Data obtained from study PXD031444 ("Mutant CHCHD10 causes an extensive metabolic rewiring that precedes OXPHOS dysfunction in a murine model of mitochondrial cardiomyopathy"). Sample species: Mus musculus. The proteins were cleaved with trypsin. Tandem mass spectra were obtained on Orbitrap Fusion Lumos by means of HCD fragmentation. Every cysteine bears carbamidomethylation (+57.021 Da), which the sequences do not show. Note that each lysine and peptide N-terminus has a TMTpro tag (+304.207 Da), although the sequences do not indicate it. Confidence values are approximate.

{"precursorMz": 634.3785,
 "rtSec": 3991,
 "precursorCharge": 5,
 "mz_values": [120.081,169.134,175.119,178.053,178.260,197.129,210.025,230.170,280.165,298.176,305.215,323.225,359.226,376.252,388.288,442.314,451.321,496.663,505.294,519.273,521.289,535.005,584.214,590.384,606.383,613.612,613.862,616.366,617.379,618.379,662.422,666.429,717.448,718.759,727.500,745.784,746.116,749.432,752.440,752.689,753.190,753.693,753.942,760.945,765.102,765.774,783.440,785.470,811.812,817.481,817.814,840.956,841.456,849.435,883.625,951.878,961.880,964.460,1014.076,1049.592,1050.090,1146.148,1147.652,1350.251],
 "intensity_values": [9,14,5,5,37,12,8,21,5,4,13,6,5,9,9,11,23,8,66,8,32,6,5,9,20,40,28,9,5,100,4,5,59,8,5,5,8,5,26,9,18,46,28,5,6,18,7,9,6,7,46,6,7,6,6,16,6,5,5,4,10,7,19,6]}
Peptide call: AEIVPVTTTVLDDKGDKK with a sodium ion in place of a proton (+21.982 Da); the site is not settled
Match confidence: very likely, 90%
From protein: 3-ketoacyl-CoA thiolase A, peroxisomal (Acaa1a, Q921H8); Taxon: Mus musculus; Neutral mass: 3166.856 Da
Peak assignments:
mz,ion
618.379,b3
505.294,b2
717.448,b4
817.814,y14+++
752.440,y12+++
451.321,y1
169.134,VP-CO internal
305.215,whole tag
197.129,VP internal
442.314,y2++
785.470,y13+++
590.384,a3
376.252,b1
496.663,y5+++
718.759,y11+++
883.625,y2
535.005,y6+++
280.165,PVT-H2O internal
298.176,PVT internal